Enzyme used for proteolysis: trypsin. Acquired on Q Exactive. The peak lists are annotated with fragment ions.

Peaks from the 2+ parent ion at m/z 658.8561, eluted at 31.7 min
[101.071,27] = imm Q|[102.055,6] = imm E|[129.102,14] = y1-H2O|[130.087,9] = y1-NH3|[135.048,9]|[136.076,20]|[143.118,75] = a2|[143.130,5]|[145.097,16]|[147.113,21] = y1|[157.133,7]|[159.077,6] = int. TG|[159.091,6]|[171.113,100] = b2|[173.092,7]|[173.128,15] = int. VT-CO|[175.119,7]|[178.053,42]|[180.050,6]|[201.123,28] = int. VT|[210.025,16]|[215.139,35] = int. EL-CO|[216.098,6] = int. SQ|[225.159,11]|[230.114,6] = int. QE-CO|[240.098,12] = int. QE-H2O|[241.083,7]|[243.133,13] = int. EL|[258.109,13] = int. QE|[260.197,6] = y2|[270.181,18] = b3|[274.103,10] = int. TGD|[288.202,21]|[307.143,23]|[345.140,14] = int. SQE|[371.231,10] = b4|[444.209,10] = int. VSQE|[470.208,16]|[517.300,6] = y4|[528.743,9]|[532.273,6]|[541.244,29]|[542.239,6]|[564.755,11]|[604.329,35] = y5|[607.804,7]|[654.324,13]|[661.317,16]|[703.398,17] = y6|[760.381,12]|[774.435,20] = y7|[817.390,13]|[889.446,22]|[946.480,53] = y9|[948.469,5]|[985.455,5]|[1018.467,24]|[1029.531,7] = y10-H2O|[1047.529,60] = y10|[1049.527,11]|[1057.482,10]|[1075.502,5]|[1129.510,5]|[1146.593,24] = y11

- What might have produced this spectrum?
  1) AVVTGDAVSQELK, 99%

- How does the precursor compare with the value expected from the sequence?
  Compared with the calculated m/z (658.8564), the error amounts to -0.5 ppm.

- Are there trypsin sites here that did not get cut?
  Missed sites: 0.

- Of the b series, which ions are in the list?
  b2, b3 and b4.

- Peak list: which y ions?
  y1, y2, y4, y5, y6, y7, y9, y10 and y11.